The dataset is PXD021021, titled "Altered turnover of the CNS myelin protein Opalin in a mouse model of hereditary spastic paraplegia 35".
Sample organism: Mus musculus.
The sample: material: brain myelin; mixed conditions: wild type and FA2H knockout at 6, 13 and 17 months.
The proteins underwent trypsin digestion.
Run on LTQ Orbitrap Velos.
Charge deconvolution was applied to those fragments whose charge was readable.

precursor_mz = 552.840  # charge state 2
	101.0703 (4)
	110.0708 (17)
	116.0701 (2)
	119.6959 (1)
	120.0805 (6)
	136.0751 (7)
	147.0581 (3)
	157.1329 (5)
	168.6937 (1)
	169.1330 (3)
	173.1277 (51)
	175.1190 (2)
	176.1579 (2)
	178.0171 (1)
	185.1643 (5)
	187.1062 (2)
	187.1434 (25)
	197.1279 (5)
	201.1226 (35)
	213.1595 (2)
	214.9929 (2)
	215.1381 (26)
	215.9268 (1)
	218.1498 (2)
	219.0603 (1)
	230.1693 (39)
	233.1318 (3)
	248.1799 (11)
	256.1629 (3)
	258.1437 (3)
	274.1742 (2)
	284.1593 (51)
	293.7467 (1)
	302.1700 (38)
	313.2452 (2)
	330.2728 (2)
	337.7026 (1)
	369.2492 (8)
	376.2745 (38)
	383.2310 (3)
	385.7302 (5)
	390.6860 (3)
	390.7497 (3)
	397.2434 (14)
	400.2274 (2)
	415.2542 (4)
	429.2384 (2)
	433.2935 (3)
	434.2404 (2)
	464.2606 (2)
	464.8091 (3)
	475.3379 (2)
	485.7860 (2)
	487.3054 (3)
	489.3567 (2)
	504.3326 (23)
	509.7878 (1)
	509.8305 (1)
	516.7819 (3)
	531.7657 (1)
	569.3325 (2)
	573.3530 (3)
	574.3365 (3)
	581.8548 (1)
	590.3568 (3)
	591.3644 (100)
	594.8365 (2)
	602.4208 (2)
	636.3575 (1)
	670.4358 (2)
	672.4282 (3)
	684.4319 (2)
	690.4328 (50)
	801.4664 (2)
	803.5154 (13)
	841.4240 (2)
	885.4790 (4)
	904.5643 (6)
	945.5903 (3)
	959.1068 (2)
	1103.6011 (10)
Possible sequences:
#1 SLTLVSQK(tmt) (90%)
Modified residues: a TMT 6/10/11-plex tag on K8 | Bond coverage: 6 of 7 | Protein match: Large neutral amino acids transporter small subunit 2 (Slc7a8, Q9QXW9) | Residues: 481-488 | Species: Mus musculus | Observed mass: 1103.665 Da | Order taken from the database: S1-L2
Peak annotations:
101.0703	immonium Q
173.1277	a2
185.1643	int LV-CO
187.1062	int VS
187.1434	int LT-CO
197.1279	int LT-H2O
201.1226	b2
213.1595	int LV
215.1381	int LT
230.1693	cleaved tag
274.1742	a3
284.1593	b3-H2O
302.1700	b3
376.2745	y1
397.2434	b4-H2O
415.2542	b4
487.3054	y2-NH3
504.3326	y2
573.3530	y3-H2O
574.3365	y3-NH3
591.3644	y3
672.4282	y4-H2O
690.4328	y4
803.5154	y5
904.5643	y6